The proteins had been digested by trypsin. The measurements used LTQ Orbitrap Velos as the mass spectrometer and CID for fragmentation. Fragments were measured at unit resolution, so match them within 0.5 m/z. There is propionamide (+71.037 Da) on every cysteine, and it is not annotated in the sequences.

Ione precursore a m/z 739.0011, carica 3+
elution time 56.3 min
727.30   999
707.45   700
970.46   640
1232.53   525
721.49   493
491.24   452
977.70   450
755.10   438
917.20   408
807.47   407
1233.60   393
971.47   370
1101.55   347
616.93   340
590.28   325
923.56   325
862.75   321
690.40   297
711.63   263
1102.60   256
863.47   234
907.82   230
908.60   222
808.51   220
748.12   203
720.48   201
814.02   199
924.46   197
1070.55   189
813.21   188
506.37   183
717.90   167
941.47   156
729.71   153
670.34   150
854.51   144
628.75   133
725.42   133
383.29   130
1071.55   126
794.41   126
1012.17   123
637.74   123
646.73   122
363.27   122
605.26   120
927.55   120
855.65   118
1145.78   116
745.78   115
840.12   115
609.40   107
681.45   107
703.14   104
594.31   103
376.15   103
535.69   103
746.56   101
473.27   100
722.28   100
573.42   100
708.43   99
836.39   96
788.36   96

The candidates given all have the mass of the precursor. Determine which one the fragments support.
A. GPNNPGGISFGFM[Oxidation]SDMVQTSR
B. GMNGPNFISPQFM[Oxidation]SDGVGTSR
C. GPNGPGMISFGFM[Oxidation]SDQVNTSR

Option A. b and y ions that find a matching peak: 20 for A, 2 for B and 3 for C.

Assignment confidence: 99%
Peaks accounted for: 363.27 is y3 | 491.24 is y4 | 590.28 is y5 | 721.49 is y6 | 836.39 is y7 | 923.56 is y8 | 1070.55 is y9 | 609.40 is y10++ | 711.63 is y12++ | 755.10 is y13++ | 840.12 is y15++ | 917.20 is y17++ | 383.29 is b4 | 594.31 is b7 | 707.45 is b8 | 794.41 is b9 | 941.47 is b10 | 748.12 is b15++ | 862.75 is b17++ | 977.70 is b19++ | 1012.17 is b20-H2O++ | 573.42 is b12++ or y5-NH3 | 690.40 is b14++ or b8-NH3 | 708.43 is b8 isotope | 924.46 is y8 isotope | 1071.55 is y9 isotope